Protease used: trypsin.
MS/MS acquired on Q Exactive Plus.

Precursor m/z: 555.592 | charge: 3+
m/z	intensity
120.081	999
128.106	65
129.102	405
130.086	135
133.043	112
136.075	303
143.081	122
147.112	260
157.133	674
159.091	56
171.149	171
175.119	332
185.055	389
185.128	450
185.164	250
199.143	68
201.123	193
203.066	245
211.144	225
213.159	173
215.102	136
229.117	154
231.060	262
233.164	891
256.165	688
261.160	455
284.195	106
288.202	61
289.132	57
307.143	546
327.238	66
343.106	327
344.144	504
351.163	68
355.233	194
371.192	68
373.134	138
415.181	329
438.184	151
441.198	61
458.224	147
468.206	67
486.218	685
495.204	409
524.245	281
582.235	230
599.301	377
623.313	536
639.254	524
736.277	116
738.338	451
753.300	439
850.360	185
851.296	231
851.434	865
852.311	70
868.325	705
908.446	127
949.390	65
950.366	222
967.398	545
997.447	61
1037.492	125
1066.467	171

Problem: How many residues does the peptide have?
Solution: It contains 16 residues.

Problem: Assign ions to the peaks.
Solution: y(1) at 147.11, y(2) at 307.14, y(3) at 438.18, y(4) at 495.20, y(5) at 582.24, y(6) at 639.25, y(7) at 753.30, y(8) at 868.33, y(9) at 967.40, y(10) at 1066.47, b(2) at 231.06, b(3) at 344.14, b(4) at 415.18, b(5) at 486.22, b(6) at 599.30, y(1)-18 at 129.10, y(1)-17 at 130.09, y(2)-18 at 289.13, y(7)-17 at 736.28, y(8)-17 at 851.30, y(9)-18 at 949.39, y(9)-17 at 950.37, b(5)-18 at 468.21, a(2) at 203.07, a(5) at 458.22, internal-IAA at 256.17, internal-ALV at 284.20, internal-AALV at 355.23, internal-DIAA at 371.19, C(cam) immonium at 133.04

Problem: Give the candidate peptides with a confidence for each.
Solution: DDIAALVVDNGSGMC[Carbamidomethyl]K
P(correct): 99%

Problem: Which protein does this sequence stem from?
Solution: Actin, cytoplasmic 1 (Actb, P60710), residues 3 to 18.

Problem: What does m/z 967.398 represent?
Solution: The peak at m/z 967.398 belongs to y(9), i.e. the last 9 residues (VDNGSGMCK), charge 1+.

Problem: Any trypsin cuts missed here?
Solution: Count: 0.

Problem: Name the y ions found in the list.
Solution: y1, y2, y3, y4, y5, y6, y7, y8, y9 and y10.